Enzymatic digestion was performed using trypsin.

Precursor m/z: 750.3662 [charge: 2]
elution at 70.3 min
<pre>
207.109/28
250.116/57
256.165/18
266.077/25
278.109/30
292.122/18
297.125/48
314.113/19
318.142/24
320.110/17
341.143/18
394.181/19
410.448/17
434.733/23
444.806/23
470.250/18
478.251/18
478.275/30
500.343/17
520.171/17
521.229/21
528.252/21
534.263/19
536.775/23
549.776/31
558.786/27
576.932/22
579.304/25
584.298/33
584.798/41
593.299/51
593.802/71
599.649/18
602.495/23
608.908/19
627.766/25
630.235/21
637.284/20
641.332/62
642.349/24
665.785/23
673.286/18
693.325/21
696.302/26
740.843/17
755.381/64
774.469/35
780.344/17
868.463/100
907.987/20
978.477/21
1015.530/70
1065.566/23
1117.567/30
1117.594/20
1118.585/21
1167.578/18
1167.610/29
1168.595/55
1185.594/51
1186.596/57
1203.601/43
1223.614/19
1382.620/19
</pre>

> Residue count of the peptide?
Number of residues: 12.

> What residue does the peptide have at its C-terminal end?
Methionine, M.

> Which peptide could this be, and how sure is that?
NYIHINLFTSFM
Estimated probability: 0.99

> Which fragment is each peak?
a_2 at 250.116, b_2 at 278.109, y_2 at 297.125, b_7^2 at 434.733, internal IHIN at 478.275, b_4 at 528.252, b_9-18^2 at 549.776, b_9^2 at 558.786, b_10-18^2 at 593.299, b_10-17^2 at 593.802, b_5 at 641.332, b_6 at 755.381, b_7 at 868.463, b_8 at 1015.530, b_10-18 at 1185.594, b_10-17 at 1186.596, b_10 at 1203.601

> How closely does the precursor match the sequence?
theoretical_mz=750.3712; error=-6.7 ppm.

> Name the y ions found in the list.
y2.